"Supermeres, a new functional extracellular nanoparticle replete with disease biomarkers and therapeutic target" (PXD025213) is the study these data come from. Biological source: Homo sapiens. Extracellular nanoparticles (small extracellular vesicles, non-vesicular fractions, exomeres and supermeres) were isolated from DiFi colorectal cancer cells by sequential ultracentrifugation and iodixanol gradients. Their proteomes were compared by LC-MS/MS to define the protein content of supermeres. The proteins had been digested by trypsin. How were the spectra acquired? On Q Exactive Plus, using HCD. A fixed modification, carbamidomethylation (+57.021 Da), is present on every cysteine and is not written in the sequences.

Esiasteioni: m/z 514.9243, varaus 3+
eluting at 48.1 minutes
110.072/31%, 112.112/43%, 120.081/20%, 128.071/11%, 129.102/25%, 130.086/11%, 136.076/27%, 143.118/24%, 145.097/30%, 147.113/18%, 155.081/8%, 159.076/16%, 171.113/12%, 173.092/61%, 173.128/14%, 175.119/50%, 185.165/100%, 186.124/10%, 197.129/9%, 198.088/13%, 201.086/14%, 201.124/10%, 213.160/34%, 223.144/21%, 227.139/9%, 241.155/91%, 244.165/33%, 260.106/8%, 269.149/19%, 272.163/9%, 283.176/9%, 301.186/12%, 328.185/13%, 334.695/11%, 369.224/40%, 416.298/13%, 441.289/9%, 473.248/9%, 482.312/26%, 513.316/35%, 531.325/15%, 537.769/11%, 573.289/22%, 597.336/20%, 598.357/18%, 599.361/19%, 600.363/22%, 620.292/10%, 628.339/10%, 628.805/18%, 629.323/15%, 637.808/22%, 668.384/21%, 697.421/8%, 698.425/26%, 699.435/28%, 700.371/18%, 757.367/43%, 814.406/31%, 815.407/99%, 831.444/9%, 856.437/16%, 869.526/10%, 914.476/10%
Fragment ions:
  175.119 y1
  416.298 y3
  531.325 y4
  668.384 y5
  334.695 y5++
  831.444 y6
  473.248 y7++
  537.769 y8++
  573.289 y9++
  637.808 y10++
  269.149 b2
  513.316 y4-H2O
  628.805 y10-H2O++
  128.071 a1
  241.155 a2
  110.072 imm H
  136.076 imm Y
Peptide: (+26.02)-ELEAENYHDIKR
Reliability: 0.85
Other contenders: nothing close
Modifications: an acetaldehyde adduct on the N-terminus
Bonds covered: 9 of 11
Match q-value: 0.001
Species: Homo sapiens
Precursor neutral mass: 1541.751 Da
Residues whose order the peaks leave open: E1-L2, I10-K11